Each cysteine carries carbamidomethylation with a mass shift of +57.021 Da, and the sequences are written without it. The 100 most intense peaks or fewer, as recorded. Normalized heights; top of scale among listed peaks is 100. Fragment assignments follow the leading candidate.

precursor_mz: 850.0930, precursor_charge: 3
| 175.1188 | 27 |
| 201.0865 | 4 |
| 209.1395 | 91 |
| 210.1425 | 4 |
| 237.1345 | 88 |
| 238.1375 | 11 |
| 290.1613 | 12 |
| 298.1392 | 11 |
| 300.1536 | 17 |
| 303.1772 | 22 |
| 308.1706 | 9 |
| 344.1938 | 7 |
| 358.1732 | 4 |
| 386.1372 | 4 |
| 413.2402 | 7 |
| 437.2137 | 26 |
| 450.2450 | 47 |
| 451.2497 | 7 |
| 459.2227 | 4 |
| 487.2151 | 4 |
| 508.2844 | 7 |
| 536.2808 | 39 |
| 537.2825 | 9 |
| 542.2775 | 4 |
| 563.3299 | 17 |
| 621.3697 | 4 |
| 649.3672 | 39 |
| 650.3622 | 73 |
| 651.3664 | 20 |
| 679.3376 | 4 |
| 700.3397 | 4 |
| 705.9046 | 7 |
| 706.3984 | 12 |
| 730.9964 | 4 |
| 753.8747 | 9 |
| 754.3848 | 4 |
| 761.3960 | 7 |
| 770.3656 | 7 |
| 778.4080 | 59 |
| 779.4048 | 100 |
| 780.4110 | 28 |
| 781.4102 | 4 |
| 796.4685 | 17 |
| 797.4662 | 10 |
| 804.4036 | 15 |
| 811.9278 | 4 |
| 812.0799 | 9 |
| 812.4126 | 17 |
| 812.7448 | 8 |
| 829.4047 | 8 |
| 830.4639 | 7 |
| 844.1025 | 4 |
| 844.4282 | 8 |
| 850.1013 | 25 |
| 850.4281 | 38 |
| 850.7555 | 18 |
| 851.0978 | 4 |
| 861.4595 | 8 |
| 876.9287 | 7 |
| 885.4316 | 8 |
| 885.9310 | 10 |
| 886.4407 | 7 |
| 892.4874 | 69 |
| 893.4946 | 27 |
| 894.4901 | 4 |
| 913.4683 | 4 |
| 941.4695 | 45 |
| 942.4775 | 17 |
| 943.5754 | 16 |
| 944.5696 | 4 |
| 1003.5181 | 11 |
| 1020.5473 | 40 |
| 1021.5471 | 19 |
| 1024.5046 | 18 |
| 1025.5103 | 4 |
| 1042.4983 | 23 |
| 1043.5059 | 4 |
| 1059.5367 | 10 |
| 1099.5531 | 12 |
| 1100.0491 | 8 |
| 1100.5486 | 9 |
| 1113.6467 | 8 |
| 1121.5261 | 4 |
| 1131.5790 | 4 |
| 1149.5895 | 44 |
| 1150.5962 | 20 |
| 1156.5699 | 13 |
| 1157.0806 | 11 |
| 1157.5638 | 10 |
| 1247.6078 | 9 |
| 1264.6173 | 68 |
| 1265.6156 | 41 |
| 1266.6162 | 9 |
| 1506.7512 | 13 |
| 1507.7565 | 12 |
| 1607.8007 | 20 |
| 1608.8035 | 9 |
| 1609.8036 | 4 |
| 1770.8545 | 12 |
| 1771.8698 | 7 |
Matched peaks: 175.12 y1, 303.18 y2, 450.25 y3, 563.33 y4, 650.36 y5, 779.40 y6, 892.49 y7, 1020.55 y8, 1149.59 y9, 1264.62 y10, 1506.75 y11, 753.87 y11^2, 1607.80 y12, 804.40 y12^2, 1770.85 y13, 885.93 y13^2, 1156.57 y18^2, 237.13 b2, 308.17 b3, 437.21 b4, 536.28 b5, 649.37 b6, 778.41 b7, 941.47 b8, 700.34 b11^2, 885.43 b14^2, 761.40 y6-H2O, 1003.52 y8-NH3, 1131.58 y9-H2O, 290.16 b3-H2O, 1024.50 b9-H2O, 876.93 b14-NH3^2, 209.14 a2, 508.28 a5, 621.37 a6, 844.43 precursor-NH3^3, 201.09 int AE, 300.15 int VAE, 344.19 int TK[+114.0429], 358.17 int K[+114.0429]D, 413.24 int AEVL, 459.22 int TK[+114.0429]D, 487.22 int K[+114.0429]DE, 210.14 a2 M+1, 238.14 b2 M+1, 451.25 y3 M+1, 537.28 b5 M+1, 651.37 y5 M+1, 780.41 y6 M+1, 781.41 y6 M+2, 886.44 y13^2 M+1, 893.49 y7 M+1, 894.49 y7 M+2, 942.48 b8 M+1, 1021.55 y8 M+1, 1025.51 b9-H2O M+1, 1150.60 y9 M+1, 1157.08 y18^2 M+1, 1265.62 y10 M+1, 1266.62 y10 M+2, 1507.76 y11 M+1, 1608.80 y12 M+1, 1609.80 y12 M+2, 1771.87 y13 M+1
Best candidate: HVAEVLEYTK[+114.0429]DEQLESLFQR [very strong, 99%]
Mods: a diglycine remnant of ubiquitin on K10
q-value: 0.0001
From protein: Eukaryotic translation initiation factor 2 subunit 1 (Eif2s1, Q6ZWX6)
Taxon: Mus musculus
Neutral mass: 2547.257 Da
Residues the ladder does not order: H1-V2

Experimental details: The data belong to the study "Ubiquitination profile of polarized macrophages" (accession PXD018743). This sample is of Mus musculus origin. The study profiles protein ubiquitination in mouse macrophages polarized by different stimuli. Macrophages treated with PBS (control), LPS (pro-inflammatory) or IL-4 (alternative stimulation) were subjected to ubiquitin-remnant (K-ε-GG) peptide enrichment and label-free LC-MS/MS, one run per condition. Experimental condition: material: macrophages; treatment: interleukin-4; extract: K-ε-GG ubiquitin remnant peptide enrichment. Protease: trypsin. Instrument and fragmentation method: Q Exactive, HCD.